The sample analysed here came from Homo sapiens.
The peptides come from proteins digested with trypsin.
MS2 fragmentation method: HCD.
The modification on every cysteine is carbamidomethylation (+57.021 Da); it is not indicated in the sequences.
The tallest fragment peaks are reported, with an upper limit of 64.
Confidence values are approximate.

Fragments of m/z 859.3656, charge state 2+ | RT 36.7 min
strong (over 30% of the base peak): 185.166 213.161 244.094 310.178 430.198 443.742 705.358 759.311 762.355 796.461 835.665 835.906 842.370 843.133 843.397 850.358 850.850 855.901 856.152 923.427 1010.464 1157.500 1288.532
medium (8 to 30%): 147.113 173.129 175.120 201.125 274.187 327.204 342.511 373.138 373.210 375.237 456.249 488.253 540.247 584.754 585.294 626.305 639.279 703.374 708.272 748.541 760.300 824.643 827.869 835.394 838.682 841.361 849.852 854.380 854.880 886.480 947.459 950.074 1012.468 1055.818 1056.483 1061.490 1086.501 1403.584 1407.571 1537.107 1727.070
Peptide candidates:
1. SINDMM[Oxidation]SSMSDQTVR - 99%
Chemical formula: C65H112N20O28S3
Monoisotopic mass: 1716.7117 Da
Explained intensity: 31%
Protein's organism: Homo sapiens
Measured neutral mass: 1716.717 Da
Peaks accounted for:
mz,ion
173.129,a2
175.120,y1
201.125,b2
274.187,y2
375.237,y3
430.198,b4
705.358,y6
708.272,b6
759.311,y13²⁺
850.358,parent-H2O²⁺
850.850,parent-NH3²⁺
923.427,y8
1010.464,y9
1157.500,y10
1288.532,y11
1403.584,y12